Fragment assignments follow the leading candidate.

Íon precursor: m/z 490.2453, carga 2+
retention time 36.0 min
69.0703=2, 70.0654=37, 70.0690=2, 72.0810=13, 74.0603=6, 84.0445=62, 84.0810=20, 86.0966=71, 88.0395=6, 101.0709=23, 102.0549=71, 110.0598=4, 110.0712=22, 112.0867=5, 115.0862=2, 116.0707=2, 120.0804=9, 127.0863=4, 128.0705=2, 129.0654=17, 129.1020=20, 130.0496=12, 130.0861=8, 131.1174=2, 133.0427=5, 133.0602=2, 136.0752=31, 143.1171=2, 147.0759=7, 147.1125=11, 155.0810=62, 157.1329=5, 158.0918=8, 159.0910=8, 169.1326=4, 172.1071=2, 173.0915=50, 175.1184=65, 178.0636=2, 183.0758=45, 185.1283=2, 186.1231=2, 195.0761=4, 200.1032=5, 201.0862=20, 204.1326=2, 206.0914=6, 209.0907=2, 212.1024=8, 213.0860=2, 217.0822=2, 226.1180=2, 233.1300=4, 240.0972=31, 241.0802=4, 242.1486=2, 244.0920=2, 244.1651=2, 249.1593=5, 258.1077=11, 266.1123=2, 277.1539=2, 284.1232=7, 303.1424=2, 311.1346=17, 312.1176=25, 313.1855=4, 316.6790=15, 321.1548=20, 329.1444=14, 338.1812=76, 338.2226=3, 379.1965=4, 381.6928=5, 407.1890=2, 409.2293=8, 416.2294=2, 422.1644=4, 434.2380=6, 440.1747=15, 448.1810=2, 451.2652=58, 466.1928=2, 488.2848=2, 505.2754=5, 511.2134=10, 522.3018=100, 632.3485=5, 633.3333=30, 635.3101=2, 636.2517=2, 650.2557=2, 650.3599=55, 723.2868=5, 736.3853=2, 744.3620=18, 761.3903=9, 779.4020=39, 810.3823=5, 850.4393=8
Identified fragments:
84.0445,immonium E-18
86.0966,immonium L/I
101.0709,immonium Q
102.0549,a1
112.0867,immonium R-17
136.0752,immonium Y
157.1329,AL-28 internal
158.0918,y1-17
172.1071,QA-28 internal
173.0915,a2
175.1184,y1
183.0758,b2-18
185.1283,AL internal
200.1032,QA internal
201.0862,b2
240.0972,EQ-18 internal
249.1593,LY-28 internal
258.1077,EQ internal
277.1539,LY internal
311.1346,AEQ-18 internal
312.1176,b3-18
313.1855,QAL internal
321.1548,y2-17
329.1444,AEQ internal
338.1812,y2
381.6928,y6-17^2
434.2380,y3-17
440.1747,b4-18
451.2652,y3
505.2754,y4-17
511.2134,b5-18
522.3018,y4
633.3333,y5-17
650.3599,y5
761.3903,y6-18
779.4020,y6
850.4393,y7
Peptide: EAEQALYR
Posterior probability: 0.99
PTMs: none; Monoisotopic mass: 978.4771 Da; Precursor mass error: -1.0 ppm; Explained intensity: 70%; Bond coverage: 7 of 7; Protein match: Pyruvate kinase (MEDL_68275, A0A8S3VRA1); Organism: Mytilus edulis; Precursor neutral mass: 978.476 Da

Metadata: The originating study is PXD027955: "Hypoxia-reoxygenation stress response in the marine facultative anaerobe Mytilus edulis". The sample comes from Mytilus edulis. Sample details: material: digestive gland mitochondria; extract: phosphoprotein enrichment; treatment: normoxic control. Proteolytic enzyme: trypsin. Note that the instrument was Q Exactive.